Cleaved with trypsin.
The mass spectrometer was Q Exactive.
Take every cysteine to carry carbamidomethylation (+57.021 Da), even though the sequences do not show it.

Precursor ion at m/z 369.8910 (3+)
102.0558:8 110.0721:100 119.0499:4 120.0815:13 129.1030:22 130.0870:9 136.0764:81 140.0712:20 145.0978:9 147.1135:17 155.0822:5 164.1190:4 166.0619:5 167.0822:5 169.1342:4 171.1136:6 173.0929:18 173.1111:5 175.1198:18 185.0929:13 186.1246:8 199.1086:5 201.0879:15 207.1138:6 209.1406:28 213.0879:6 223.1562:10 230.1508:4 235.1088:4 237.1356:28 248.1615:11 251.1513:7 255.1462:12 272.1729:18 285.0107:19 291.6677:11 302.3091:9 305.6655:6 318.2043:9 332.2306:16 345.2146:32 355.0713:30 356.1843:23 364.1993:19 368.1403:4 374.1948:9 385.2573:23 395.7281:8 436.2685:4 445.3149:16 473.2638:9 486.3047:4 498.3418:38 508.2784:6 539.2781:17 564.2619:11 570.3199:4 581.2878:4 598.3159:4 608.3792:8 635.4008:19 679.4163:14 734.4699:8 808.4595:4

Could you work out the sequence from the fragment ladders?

A precursor at m/z 369.8910 with charge 3+ means a neutral mass of 1106.651 Da.

y series, read from the C-terminus, starting from water plus a proton (19.018):
y1 175.1198: +156.1020 = R
y2 272.1729: +97.0531 = P
y3 385.2573: +113.0844 = L/I
y4 498.3418: +113.0845 = L/I
y5 635.4008: +137.0590 = H
y6 734.4699: +99.0691 = V
How far from the last y ion to MH+? 373.19 = a gap (residues unknown)

b series, N-terminal residue first, counted from a proton (1.007):
b2 237.1356: +236.1283 = a gap that could be H + V
b3 374.1948: +137.0592 = H
b4 473.2638: +99.0690 = V

That gives [gap 236.1283]HVHLLPR; these steps do not settle the rest. L stands for leucine or isoleucine, which have the same mass.

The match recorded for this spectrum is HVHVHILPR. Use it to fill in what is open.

The gap of 236.1283 is HV, calculated 236.127.
The peptide's calculated mass is 1106.646 Da.

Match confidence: confident
Explained peaks: [(175.1198, "y1 +R"), (272.1729, "y2 +P"), (385.2573, "y3 +L"), (498.3418, "y4 +I"), (635.4008, "y5 +H"), (318.2043, "y5++"), (734.4699, "y6 +V"), (436.2685, "y7++ +H"), (237.1356, "b2 +HV"), (374.1948, "b3 +H"), (473.2638, "b4 +V"), (305.6655, "b5++ +H"), (255.1462, "y2-NH3"), (356.1843, "b3-H2O"), (209.1406, "a2"), (110.0721, "imm. H")]